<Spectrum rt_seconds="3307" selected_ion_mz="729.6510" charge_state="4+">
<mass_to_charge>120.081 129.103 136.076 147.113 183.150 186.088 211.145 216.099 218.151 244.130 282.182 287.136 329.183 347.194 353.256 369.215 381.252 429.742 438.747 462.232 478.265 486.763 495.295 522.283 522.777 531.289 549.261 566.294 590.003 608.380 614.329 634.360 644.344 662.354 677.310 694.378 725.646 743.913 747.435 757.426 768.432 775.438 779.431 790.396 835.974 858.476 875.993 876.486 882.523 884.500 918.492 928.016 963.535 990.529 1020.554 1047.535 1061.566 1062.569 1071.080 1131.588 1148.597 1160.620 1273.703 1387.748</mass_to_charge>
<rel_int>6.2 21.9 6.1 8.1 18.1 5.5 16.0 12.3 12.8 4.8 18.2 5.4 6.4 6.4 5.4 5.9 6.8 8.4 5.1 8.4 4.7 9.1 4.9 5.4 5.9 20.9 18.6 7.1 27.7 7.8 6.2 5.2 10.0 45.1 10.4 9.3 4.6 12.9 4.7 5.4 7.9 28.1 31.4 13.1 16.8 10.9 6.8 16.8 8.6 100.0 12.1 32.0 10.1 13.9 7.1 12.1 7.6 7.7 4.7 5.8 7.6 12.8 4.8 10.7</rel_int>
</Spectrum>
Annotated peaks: 120.08 -> imm F; 183.15 -> int(PL-CO); 186.09 -> int(NA); 211.15 -> int(PL); 216.10 -> int(TN); 244.13 -> b2; 282.18 -> int(PLA); 287.14 -> int(TNA); 329.18 -> int(LTN); 369.22 -> int(ASPL); 381.25 -> int(PLAV); 429.74 -> b8-H2O^2+; 438.75 -> b8^2+; 462.23 -> b4; 486.76 -> b9-H2O^2+; 495.30 -> int(PLAVN); 522.28 -> b10-H2O^2+; 522.78 -> b10-NH3^2+; 531.29 -> b10^2+; 549.26 -> b5; 566.29 -> b11-NH3^2+; 608.38 -> int(PLAVNL); 614.33 -> b12-H2O^2+; 634.36 -> a6; 644.34 -> b6-H2O; 662.35 -> b6; 694.38 -> y12^2+; 743.91 -> y13^2+; 747.44 -> a7; 757.43 -> b7-H2O; 775.44 -> b7; 779.43 -> y14^2+; 790.40 -> y7; 835.97 -> y15^2+; 858.48 -> b8-H2O; 875.99 -> y16-NH3^2+; 876.49 -> b8; 884.50 -> y16^2+; 918.49 -> y8; 928.02 -> y17^2+; 963.54 -> y18^2+; 990.53 -> b9; 1020.55 -> y19^2+; 1047.54 -> y9; 1061.57 -> b10; 1062.57 -> y20-NH3^2+; 1071.08 -> y20^2+; 1131.59 -> b11-NH3; 1148.60 -> b11; 1160.62 -> y10; 1273.70 -> y11; 1387.75 -> y12
First choice: KDFASILTNASPLAVNLLEKMLVLDAE - confident, 99%
PTMs: none; Chemical formula: C131H219N31O41S; Calculated mass: 2914.5725 Da; Error: +0.8 ppm; Share of listed intensity explained: 84%; Protein: Mitogen-activated protein kinase 12 (MAPK12, P53778); Neutral mass: 2914.575 Da; Residues the ladder does not order: K1-D2, F3-A4, M21-E27

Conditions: Sample origin: Homo sapiens. Which fragmentation method? HCD.